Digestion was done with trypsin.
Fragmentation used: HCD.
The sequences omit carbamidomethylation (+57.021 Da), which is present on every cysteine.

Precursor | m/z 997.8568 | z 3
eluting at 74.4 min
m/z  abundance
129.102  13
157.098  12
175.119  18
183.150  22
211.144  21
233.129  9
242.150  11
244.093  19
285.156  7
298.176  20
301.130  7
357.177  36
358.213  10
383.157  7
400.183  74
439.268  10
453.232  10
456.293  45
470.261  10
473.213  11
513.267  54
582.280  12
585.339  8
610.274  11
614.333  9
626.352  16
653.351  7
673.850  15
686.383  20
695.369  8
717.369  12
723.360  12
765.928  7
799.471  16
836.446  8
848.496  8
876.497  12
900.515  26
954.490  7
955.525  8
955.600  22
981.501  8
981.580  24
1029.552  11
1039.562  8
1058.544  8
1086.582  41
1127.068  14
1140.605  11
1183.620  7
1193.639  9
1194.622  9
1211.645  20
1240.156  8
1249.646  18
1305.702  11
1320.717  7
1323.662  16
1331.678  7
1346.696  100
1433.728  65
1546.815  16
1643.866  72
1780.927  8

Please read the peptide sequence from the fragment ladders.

Given a precursor m/z of 997.8568 and a charge of 3+, the neutral mass equals 2990.549 Da.

y fragments, read from the C-terminus, starting with one water and one proton (19.018):
y1 175.119: +156.101 = R
y 456.293: +281.174 = a gap, not read here
y 585.339: +129.046 = E
y 686.383: +101.044 = T
y 799.471: +113.088 = L/I
y 900.515: +101.044 = T
y 1029.552: +129.037 = E
y 1086.582: +57.030 = G
y 1249.646: +163.064 = Y
y 1346.696: +97.050 = P
y 1433.728: +87.032 = S
y 1546.815: +113.087 = L/I
y 1643.866: +97.051 = P
y 1780.927: +137.061 = H
Delta (MH+ - last y): 1210.63 = a gap, not read here

From a start of one proton (1.007), the b ions read from the N-terminal end:
b 157.098: +156.091 = possibly R, or G + V
b 285.156: +128.058 = Q
b 400.183: +115.027 = D
b 513.267: +113.084 = L/I
b 626.352: +113.085 = L/I
b 876.497: +250.145 = possibly H + L/I
b 1039.562: +163.065 = Y
b 1140.605: +101.043 = T
b 1211.645: +71.040 = A

Result: [156.091]QDLL[250.145]YTAHPLSPYGETLTE[281.174]R, incomplete where a mass is shown. I and L are not distinguished.

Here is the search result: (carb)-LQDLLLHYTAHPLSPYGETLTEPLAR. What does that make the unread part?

(carb)-L weighs 156.090, for the gap of 156.091.
LH weighs 250.143, for the gap of 250.145.
PLA weighs 281.174, for the gap of 281.174.
The peptide's calculated mass is 2990.550 Da.

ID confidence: confident, 99%
Fragment ions:
1346.696	y12
400.183	b3
1643.866	y15
1433.728	y13
513.267	b4
456.293	y4
1086.582	y10
357.177	QDL internal
900.515	y8
183.150	PL-CO internal
211.144	PL internal
686.383	y6
298.176	PLS internal
1211.645	b10
244.093	QD internal
175.119	y1
1249.646	y11
1546.815	y14
799.471	y7
626.352	b5
673.850	y12++
1127.068	y20++
129.102	a1
876.497	b7
157.098	b1
717.369	y13++
1140.605	b9
1029.552	y9
473.213	HYTA internal
470.261	QDLL internal
439.268	y4-NH3
1193.639	b10-H2O
1194.622	b10-NH3
585.339	y5
1039.562	b8
1240.156	y22++
1780.927	y16
848.496	a7
1058.544	y19++
301.130	HY internal
285.156	b2
383.157	b3-NH3
1183.620	y21++
1331.678	b11-NH3